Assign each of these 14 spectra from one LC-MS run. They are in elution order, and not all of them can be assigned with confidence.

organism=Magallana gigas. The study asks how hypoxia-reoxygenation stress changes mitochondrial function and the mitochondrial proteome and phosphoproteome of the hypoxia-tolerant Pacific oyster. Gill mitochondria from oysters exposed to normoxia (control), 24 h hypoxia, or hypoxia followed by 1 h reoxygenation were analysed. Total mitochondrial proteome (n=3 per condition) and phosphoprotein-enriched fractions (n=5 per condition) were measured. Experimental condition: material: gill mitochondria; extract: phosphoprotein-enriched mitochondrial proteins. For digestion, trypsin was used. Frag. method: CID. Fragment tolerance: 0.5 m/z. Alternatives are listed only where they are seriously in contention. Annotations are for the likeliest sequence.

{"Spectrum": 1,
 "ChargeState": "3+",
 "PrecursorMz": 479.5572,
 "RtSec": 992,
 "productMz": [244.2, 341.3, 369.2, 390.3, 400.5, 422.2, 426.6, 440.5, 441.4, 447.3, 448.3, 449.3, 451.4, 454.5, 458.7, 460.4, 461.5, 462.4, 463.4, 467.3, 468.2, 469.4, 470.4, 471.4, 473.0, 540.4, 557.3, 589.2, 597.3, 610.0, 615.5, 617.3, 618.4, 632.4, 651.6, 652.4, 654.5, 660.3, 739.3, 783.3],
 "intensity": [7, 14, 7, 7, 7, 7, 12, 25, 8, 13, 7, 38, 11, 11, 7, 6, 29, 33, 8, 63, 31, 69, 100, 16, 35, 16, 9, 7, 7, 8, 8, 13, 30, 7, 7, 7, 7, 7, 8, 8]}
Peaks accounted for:
244.2	y2
469.4	y4
540.4	y5
654.5	y6
632.4	y11^2
783.3	b6
449.3	b7^2
597.3	b10^2
451.4	y4-H2O
Peptide call: [+42.0106]-MDHENNNAPKPK [almost certain]
Explained intensity: 23%; Bonds covered: 5 of 11; Order taken from the database: D2-N6, P9-K10, P11-K12

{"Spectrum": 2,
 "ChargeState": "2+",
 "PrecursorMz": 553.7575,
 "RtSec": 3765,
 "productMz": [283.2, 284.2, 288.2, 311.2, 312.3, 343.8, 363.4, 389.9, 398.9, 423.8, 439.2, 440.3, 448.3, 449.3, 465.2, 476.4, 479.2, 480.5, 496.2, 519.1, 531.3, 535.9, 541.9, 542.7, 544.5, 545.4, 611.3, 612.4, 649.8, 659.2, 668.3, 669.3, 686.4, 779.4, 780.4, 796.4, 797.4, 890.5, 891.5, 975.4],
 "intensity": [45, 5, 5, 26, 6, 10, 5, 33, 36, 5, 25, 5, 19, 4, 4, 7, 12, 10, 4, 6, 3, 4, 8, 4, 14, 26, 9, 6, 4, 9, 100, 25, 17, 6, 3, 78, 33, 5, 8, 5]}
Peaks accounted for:
288.2	y2
448.3	y3
611.3	y4
668.3	y5
796.4	y6
398.9	y6^2
480.5	y7^2
311.2	b2
439.2	b3
496.2	b4
659.2	b5
779.4	y6-NH3
479.2	b4-NH3
283.2	a2
440.3	b3 iso1
449.3	y3 iso1
669.3	y5 iso1
780.4	y6-NH3 iso1
797.4	y6 iso1
Peptide call: FYQGYC[+57.0215]LR [almost certain]
Explained intensity: 71%; Bonds covered: 6 of 7; Order taken from the database: L7-R8

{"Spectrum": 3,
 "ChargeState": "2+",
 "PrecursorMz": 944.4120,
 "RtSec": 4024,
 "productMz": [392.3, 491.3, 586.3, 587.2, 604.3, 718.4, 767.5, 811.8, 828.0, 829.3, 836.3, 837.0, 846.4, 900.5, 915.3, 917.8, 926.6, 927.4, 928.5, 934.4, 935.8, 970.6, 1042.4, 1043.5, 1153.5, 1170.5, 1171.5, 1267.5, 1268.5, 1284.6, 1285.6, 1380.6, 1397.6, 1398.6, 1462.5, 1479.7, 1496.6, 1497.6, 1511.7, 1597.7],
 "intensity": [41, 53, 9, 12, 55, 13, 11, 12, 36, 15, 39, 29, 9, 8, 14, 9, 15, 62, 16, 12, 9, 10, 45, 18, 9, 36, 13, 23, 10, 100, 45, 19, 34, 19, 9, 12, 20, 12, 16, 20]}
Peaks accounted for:
392.3	y4
491.3	y5
767.5	y7
927.4	y8
1042.4	y9
1170.5	y10
1284.6	y11
1397.6	y12
1511.7	y13
836.3	y14^2
718.4	b6
846.4	b7
1496.6	b12
1597.7	b13
1153.5	y10-NH3
586.3	b5-H2O
587.2	b5-NH3
829.3	b7-NH3
1479.7	b12-NH3
604.3	b5 or y6
1267.5	b10-NH3 or y11-NH3
1380.6	b11-NH3 or y12-NH3
928.5	y8 iso1
1043.5	y9 iso1
1171.5	y10 iso1
1285.6	y11 iso1
1398.6	y12 iso1
1497.6	b12 iso1
Peptide call: SEC[+57.0215]NLNQDC[+57.0215]YIVTGSK [almost certain]
Explained intensity: 82%; Bonds covered: 11 of 15; Order taken from the database: S1-E2, Y10-I11, G14-K16

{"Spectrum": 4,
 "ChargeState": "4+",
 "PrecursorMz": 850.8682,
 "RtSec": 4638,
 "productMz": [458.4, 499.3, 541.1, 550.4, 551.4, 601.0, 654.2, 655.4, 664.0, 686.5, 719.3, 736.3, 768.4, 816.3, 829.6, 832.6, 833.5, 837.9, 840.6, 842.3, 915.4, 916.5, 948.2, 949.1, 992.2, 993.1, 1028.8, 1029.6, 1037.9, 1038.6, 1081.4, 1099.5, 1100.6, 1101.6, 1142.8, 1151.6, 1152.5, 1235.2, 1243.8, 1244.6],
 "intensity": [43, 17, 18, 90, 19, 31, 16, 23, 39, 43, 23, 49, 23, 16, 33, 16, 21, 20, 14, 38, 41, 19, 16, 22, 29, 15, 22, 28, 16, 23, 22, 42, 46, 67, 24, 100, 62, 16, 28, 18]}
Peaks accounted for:
915.4	y8
458.4	y8^2
1099.5	y10
601.0	y11^2
816.3	y15^2
1037.9	y19^2
499.3	b5
664.0	b12^2
1151.6	b21^2
1243.8	b23^2
1081.4	b10-NH3 or y10-H2O
916.5	y8 iso1
Peptide call: KVEAAPEEEDNNPFAEDADETPSPSQEDSPR [about even]

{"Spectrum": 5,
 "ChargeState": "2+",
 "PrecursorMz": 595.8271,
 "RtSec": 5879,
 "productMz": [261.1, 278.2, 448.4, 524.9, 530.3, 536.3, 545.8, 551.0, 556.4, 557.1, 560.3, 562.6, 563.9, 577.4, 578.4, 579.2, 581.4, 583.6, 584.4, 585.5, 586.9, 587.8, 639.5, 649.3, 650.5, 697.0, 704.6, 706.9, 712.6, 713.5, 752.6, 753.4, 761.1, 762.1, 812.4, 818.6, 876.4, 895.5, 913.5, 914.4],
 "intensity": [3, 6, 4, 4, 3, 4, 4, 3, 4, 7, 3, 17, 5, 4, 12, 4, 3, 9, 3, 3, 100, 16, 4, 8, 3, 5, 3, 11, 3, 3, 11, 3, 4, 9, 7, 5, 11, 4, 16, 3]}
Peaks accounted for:
536.3	y4
649.3	y5
812.4	y6
278.2	b2
895.5	y7-H2O
261.1	b2-NH3
913.5	y7 or b7-H2O
586.9	p-H2O^2
650.5	y5 iso1
Peptide call: YNTYIYLLK [almost certain]
Explained intensity: 45%; Bonds covered: 4 of 8; Order taken from the database: Y1-N2, Y6-K9

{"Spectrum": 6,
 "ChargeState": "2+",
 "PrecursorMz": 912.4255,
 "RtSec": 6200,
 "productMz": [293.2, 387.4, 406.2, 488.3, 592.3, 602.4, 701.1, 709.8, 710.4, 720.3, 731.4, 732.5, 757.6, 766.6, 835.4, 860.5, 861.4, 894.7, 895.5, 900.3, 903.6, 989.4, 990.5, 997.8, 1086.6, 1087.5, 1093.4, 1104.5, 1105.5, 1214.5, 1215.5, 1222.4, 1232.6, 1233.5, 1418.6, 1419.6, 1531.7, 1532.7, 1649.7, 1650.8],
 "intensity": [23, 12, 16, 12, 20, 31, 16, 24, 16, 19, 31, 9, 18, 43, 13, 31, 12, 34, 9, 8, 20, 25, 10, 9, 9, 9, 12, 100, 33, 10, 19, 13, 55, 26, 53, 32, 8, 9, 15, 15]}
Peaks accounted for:
387.4	y3
488.3	y4
602.4	y5
731.4	y6
860.5	y7
989.4	y8
1104.5	y9
1232.6	y10
1418.6	y11
709.8	y11^2
1531.7	y12
766.6	y12^2
293.2	b2
406.2	b3
592.3	b4
720.3	b5
835.4	b6
1093.4	b8
1222.4	b9
1649.7	b13
1087.5	y9-NH3
1214.5	y10-H2O
1215.5	y10-NH3
1532.7	b12-H2O
903.6	p-H2O^2
732.5	y6 iso1
861.4	y7 iso1
990.5	y8 iso1
1105.5	y9 iso1
1233.5	y10 iso1
1419.6	y11 iso1
1650.8	b13 iso1
Peptide call: YEIWQDEEENTLVR [almost certain]
Explained intensity: 86%; Bonds covered: 11 of 13; Order taken from the database: Y1-E2, L12-V13

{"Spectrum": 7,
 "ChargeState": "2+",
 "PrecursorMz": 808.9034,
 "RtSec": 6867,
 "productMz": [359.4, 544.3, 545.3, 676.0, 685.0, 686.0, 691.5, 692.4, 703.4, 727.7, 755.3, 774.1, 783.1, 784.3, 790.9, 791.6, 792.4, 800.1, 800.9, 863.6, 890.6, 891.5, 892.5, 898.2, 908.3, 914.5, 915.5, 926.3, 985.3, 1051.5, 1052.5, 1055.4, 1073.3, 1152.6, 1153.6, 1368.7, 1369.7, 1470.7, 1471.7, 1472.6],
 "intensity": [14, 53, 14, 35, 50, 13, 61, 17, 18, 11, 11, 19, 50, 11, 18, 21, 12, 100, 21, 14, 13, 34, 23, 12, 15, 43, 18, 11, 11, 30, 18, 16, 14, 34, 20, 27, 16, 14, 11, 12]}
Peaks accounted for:
359.4	y3
544.3	y5
691.5	y6
891.5	y8
1051.5	y9
1152.6	y10
1368.7	y12
685.0	y12^2
926.3	b8
1073.3	b9
1470.7	b13
676.0	y12-H2O^2
908.3	b8-H2O
1055.4	b9-H2O
800.1	p-H2O^2
545.3	y5 iso1
692.4	y6 iso1
892.5	y8 iso1
1052.5	y9 iso1
1153.6	y10 iso1
1369.7	y12 iso1
1471.7	b13 iso1
Peptide call: TFSETC[+57.0215]SLFGQVLK [almost certain]
Explained intensity: 66%; Bonds covered: 8 of 13; Order taken from the database: T1-F2, S3-E4, S7-L8, G10-Q11, V12-L13

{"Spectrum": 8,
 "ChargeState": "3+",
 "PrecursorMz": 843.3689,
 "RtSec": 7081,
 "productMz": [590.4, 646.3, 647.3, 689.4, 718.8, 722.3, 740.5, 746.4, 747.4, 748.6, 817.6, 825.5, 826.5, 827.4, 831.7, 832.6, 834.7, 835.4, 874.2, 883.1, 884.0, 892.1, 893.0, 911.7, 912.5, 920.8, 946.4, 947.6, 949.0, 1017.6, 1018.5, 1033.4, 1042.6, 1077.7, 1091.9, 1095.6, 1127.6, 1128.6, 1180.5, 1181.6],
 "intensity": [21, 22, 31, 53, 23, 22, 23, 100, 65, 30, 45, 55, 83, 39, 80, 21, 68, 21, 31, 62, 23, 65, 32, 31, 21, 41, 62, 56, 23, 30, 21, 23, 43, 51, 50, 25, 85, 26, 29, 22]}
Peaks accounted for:
689.4	y6
746.4	y7
946.4	y9
1033.4	y10
1180.5	y11
722.3	y20^3
748.6	b13^2
835.4	b15^2
892.1	b16^2
920.8	b17^2
949.0	b18^2
1091.9	b20^2
646.3	y12-H2O^2
1181.6	y11 iso1
Peptide call: GFC[+57.0215]TGHEPDSMEFSSLGGWVATR [highly likely]
Explained intensity: 34%; Bonds covered: 9 of 22; Order taken from the database: G1-C3, T4-E12, W19-V20, A21-R23

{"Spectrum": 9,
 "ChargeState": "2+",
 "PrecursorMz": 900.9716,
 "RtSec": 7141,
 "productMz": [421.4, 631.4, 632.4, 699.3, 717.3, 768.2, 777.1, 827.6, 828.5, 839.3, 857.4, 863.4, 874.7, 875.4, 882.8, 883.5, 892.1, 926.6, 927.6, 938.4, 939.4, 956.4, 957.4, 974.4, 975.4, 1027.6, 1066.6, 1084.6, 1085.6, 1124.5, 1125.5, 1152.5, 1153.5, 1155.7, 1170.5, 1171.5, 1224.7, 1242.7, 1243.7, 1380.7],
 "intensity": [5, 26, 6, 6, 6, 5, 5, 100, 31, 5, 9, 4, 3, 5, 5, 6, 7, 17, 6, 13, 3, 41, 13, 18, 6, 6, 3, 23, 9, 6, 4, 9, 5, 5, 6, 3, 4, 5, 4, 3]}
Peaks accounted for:
421.4	y3
631.4	y5
827.6	y7
926.6	y8
1027.6	y9
1084.6	y10
1155.7	y11
1242.7	y12
777.1	y14^2
717.3	b6
875.4	b8
974.4	b9
1170.5	b11
1380.7	b13
1066.6	y10-H2O
1224.7	y12-H2O
699.3	b6-H2O
857.4	b8-H2O
956.4	b9-H2O
1152.5	b11-H2O
892.1	p-H2O^2
632.4	y5 iso1
828.5	y7 iso1
927.6	y8 iso1
957.4	b9-H2O iso1
975.4	b9 iso1
1085.6	y10 iso1
1153.5	b11-H2O iso1
1171.5	b11 iso1
1243.7	y12 iso1
Peptide call: TFYM[+15.9949]SAGTVPVPIVFR [almost certain]
Explained intensity: 88%; Bonds covered: 9 of 15; Order taken from the database: T1-F2, Y3-M4, P10-V11, P12-I13, V14-R16

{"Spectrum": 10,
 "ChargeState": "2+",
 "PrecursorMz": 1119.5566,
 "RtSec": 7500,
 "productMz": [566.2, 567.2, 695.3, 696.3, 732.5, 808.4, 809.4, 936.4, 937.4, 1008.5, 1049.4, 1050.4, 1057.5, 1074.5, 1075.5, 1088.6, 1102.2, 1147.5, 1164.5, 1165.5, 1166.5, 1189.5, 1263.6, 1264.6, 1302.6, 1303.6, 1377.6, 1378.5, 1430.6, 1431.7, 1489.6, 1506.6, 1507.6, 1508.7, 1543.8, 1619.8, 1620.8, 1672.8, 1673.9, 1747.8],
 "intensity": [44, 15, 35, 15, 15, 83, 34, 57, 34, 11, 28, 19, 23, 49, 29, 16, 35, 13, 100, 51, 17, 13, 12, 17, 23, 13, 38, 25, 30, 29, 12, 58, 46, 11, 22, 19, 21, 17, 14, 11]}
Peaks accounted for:
566.2	y4
695.3	y5
808.4	y6
936.4	y7
1049.4	y8
1164.5	y9
1263.6	y10
1377.6	y11
1506.6	y12
1619.8	y13
1747.8	y14
732.5	b6
1074.5	b9
1189.5	b10
1302.6	b11
1430.6	b12
1543.8	b13
1672.8	b14
1147.5	y9-NH3
1489.6	y12-NH3
1057.5	b9-NH3
567.2	y4 iso1
696.3	y5 iso1
809.4	y6 iso1
937.4	y7 iso1
1050.4	y8 iso1
1075.5	b9 iso1
1165.5	y9 iso1
1303.6	b11 iso1
1378.5	y11 iso1
1431.7	b12 iso1
1507.6	y12 iso1
1620.8	y13 iso1
1673.9	b14 iso1
Peptide call: LYDVQIENVDLQLENNYR [almost certain]
Explained intensity: 91%; Bonds covered: 11 of 17; Order taken from the database: L1-V4, N15-R18

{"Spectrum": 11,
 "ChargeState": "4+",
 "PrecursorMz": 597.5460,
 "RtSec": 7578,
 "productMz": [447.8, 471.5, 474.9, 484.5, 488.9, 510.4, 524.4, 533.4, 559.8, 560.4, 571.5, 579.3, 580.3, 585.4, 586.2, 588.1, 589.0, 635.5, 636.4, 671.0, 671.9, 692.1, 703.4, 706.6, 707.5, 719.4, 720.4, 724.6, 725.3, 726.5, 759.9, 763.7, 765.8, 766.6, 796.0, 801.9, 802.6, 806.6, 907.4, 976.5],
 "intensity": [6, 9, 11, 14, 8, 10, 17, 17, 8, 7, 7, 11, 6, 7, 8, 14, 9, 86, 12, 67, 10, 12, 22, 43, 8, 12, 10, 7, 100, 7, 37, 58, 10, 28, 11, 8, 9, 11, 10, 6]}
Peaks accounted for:
533.4	y9^2
635.5	y11^2
671.0	y12^2
447.8	y12^3
706.6	y13^2
471.5	y13^3
806.6	y15^2
725.3	y20^3
976.5	b9
488.9	b9^2
524.4	b10^2
559.8	b11^2
579.3	b12-H2O^2
Peptide call: VDVDHPLSLAAGFPHFASGYMR [highly likely]
Explained intensity: 52%; Bonds covered: 6 of 21; Order taken from the database: V1-D2, V3-L7, S8-L9, G12-F13, P14-R22

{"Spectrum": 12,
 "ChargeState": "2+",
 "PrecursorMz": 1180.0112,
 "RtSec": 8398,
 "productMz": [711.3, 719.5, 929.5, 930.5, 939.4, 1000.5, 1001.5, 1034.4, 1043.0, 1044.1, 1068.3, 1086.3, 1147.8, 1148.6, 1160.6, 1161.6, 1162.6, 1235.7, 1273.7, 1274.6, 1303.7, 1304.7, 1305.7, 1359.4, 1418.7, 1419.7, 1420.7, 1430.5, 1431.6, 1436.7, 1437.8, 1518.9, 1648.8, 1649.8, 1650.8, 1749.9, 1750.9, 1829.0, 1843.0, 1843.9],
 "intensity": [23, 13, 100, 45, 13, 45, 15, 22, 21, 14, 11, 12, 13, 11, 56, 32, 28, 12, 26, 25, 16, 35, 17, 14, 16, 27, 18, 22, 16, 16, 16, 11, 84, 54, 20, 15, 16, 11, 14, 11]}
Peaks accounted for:
719.5	y6
929.5	y8
1000.5	y9
1160.6	y10
1273.7	y11
1436.7	y12
1648.8	y14
1749.9	y15
1043.0	y18^2
711.3	b6
1086.3	b9
1359.4	b11
1430.5	b12
1418.7	y12-H2O
1419.7	y12-NH3
1068.3	b9-H2O
930.5	y8 iso1
1001.5	y9 iso1
1161.6	y10 iso1
1274.6	y11 iso1
1420.7	y12-NH3 iso1
1431.6	b12 iso1
1437.8	y12 iso1
1649.8	y14 iso1
1750.9	y15 iso1
Peptide call: NC[+57.0215]YGDTPDYLC[+57.0215]APIENMLGR [highly likely]
Explained intensity: 75%; Bonds covered: 9 of 19; Source protein: Uncharacterized protein (CGI_10024915, K1QW55); Position in protein: 3-22; Taxon: Magallana gigas; Order taken from the database: N1-C2, Y3-D5, P7-D8, P13-I14, E15-R20

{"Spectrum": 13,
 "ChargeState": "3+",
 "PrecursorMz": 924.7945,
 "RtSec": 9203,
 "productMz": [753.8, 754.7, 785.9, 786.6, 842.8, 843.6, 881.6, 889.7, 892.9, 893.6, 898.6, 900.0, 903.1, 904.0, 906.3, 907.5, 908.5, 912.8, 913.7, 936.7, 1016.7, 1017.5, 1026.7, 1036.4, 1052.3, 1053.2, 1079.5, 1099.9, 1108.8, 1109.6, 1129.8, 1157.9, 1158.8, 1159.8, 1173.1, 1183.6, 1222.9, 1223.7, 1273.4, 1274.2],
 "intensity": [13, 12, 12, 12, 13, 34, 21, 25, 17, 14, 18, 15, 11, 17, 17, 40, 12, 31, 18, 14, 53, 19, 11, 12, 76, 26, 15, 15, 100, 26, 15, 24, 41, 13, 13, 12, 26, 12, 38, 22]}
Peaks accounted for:
785.9	y13^2
843.6	y14^2
936.7	y16^2
1016.7	y17^2
1052.3	y18^2
1108.8	y19^2
1157.9	y20^2
1222.9	y21^2
1273.4	y22^2
892.9	y15^2 or b16-H2O^2
Peptide call: INTEVIAC[+57.0215]SVDSQFTHLAWINTPR [highly likely]
Explained intensity: 42%; Bonds covered: 9 of 23; Source protein: Thioredoxin peroxidase (CGI_10024227, K1QLH0); Position in protein: 117-140; Taxon: Magallana gigas; Order taken from the database: I1-N2, S9-V10, S12-R24

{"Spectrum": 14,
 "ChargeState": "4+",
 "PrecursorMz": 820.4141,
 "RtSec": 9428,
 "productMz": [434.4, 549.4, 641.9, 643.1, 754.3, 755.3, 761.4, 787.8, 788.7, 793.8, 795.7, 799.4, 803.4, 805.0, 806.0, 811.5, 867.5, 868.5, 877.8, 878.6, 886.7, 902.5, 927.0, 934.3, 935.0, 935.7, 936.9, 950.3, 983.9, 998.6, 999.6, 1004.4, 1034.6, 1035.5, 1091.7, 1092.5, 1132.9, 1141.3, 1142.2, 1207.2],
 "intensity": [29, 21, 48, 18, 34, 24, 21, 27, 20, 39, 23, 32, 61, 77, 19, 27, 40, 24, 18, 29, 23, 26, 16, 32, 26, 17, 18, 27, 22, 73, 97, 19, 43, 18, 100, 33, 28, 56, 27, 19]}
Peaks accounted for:
877.8	y15^2
934.3	y16^2
1034.6	y18^2
1091.7	y19^2
1141.3	y20^2
761.4	y20^3
805.0	y21^3
754.3	b6
867.5	b7
434.4	b7^2
998.6	b8
549.4	b9^2
641.9	b11^2
811.5	b14-H2O^2 or y14-H2O^2
868.5	b7 iso1
Peptide call: HLDFLQLMVNAELDQELLEEQHISTGQK [highly likely]
Explained intensity: 48%; Bonds covered: 8 of 27; Order taken from the database: H1-Q6, D14-K28